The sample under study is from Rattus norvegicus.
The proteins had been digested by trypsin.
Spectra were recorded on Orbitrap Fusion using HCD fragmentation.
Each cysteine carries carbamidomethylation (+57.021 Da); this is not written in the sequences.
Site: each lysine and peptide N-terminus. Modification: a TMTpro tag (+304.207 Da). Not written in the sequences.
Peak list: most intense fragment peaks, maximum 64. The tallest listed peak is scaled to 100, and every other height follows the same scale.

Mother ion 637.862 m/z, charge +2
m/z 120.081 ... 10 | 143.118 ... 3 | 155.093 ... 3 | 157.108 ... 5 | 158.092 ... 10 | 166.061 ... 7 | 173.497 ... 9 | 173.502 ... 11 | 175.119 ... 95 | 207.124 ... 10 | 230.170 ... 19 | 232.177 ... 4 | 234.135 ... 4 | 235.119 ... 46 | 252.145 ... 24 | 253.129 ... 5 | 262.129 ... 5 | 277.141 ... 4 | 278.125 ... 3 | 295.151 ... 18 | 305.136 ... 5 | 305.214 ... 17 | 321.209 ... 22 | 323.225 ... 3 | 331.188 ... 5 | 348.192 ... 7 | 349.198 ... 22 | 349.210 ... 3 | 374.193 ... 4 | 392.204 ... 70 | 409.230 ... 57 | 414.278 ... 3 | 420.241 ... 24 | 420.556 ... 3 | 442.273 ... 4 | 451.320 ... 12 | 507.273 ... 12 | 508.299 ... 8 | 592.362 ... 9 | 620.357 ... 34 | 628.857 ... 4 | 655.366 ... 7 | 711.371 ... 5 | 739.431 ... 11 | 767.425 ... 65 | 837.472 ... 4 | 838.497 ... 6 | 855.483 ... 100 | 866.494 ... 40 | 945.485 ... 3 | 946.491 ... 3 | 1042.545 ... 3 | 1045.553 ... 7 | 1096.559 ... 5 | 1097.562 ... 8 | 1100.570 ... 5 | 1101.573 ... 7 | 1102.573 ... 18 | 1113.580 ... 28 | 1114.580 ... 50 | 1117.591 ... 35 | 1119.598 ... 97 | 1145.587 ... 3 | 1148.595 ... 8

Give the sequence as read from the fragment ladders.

For precursor m/z 637.862 and charge 2+: neutral mass 1273.709 Da.

y ladder as read from the C-terminus, with water plus a proton (19.018) as the base:
y1 175.119: +156.101 = R
y3 409.230: +234.111 = maybe A + Y, or F + S, or H + P; order not shown
y4 508.299: +99.069 = V
y5 655.366: +147.067 = F
y7 855.483: +200.117 = maybe L/I + S, or T + V; order not shown
Last y ion to MH+: 419.23 = D with the terminal +304.21

Series: b; read from: N-terminus; start: a proton (1.007):
b1 420.241: +419.234 = D with the terminal +304.21
b2 507.273: +87.032 = S
b3 620.357: +113.084 = L/I
b4 767.425: +147.068 = F
b5 866.494: +99.069 = V
Mass difference, last b ion to MH+ minus H2O: 390.21 = a stretch of undetermined residues

The steps fix DSLFV(234.111 Da)R, where a mass stands for residues that they leave open. L = Leu or Ile.

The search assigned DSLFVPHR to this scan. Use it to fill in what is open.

PH weighs 234.112, for the gap of 234.111.
The whole peptide comes to 1273.710 Da, against 1273.709 measured.

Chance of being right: 0.99
Peak assignments: y7 855.483; y1 175.119; y3-NH3 392.204; b4 767.425; y3 409.230; int PH 235.119; b5 866.494; b3 620.357; b1 420.241; y2-NH3 295.151; cleaved tag 305.214; b2 507.273; a4 739.431; imm F 120.081; int PH-CO 207.124; y1-NH3 158.092; a3 592.362; y4 508.299; int SLF 348.192; y5 655.366; a5 838.497; y1-H2O 157.108; y7-H2O 837.472; p-H2O^2 628.857